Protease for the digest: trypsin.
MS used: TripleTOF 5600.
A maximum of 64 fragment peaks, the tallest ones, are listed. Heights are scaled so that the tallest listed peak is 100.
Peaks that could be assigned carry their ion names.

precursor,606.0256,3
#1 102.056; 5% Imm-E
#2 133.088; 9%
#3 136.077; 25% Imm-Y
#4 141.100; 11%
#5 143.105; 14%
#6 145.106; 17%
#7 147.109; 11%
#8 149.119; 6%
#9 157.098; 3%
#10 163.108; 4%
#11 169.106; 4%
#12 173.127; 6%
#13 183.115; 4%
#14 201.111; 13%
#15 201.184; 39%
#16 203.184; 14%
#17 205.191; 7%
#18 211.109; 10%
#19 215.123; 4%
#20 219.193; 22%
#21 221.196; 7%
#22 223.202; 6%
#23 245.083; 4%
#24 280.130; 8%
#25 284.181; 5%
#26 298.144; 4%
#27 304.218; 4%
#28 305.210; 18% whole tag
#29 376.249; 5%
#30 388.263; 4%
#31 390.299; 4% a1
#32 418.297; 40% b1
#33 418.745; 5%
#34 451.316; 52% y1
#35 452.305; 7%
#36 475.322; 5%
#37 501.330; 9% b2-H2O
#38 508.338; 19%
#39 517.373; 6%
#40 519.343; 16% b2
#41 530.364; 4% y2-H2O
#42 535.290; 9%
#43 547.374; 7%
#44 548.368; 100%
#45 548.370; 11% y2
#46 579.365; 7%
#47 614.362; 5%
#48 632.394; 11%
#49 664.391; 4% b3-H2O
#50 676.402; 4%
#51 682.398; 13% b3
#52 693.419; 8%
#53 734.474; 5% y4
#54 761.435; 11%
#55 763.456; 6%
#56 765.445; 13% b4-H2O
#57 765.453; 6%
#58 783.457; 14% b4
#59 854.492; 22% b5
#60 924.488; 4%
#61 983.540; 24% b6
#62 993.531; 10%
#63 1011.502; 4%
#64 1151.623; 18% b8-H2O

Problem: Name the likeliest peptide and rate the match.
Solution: [iTRAQ8plex]-LTYTAEVSVPK[iTRAQ8plex] - 99%